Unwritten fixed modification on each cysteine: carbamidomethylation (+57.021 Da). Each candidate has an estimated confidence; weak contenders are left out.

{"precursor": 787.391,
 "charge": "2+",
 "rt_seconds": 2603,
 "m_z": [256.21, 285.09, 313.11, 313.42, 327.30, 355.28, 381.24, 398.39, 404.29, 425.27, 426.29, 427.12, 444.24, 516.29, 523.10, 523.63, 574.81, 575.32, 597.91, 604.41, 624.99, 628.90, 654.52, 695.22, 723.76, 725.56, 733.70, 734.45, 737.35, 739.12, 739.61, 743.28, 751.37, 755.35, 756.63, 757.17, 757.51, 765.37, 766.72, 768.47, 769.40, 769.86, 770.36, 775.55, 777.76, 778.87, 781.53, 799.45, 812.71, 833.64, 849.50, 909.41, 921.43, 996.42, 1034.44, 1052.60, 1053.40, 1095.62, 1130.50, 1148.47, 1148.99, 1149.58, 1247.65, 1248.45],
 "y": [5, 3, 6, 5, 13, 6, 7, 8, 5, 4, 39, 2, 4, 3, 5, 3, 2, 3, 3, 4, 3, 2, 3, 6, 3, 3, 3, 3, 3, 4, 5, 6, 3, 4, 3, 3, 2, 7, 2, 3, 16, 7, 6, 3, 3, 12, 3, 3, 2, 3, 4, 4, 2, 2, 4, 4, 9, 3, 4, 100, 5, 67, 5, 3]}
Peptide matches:
- LAAAVPSDSSAAETQR 99%
Modified residues: none; Elemental formula: C64H108N20O26; Backbone bonds with an ion: 6 of 15; From protein: Uncharacterized protein (AB1Y20_020657, A0AB34K011); Residues: 144-159; Neutral mass: 1572.767 Da; Residues the ladder does not order: L1-A3, P6-D8, S9-A11, A12-E13, T14-R16
Ion assignments:
ion	m/z
b3	256.21
b4	327.30
a5	398.39
y3	404.29
y8^2	425.27
b5	426.29
b5 M+1	427.12
y4-NH3	516.29
y11^2	574.81
y5	604.41
b8	725.56
y8	849.50
y11-H2O	1130.50
y11	1148.47
y12	1247.65

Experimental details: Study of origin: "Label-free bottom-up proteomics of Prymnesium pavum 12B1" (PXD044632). Derived from Prymnesium parvum. Conditions of this sample: strain: 12B1; material: lyophilized cell pellet; extract: tryptic peptides (urea/SDS lysate). The proteins underwent trypsin digestion. The peptide ions were fragmented by CID; the mass spectrometer was Orbitrap Fusion. MS2 resolution: low (0.5 m/z tolerance).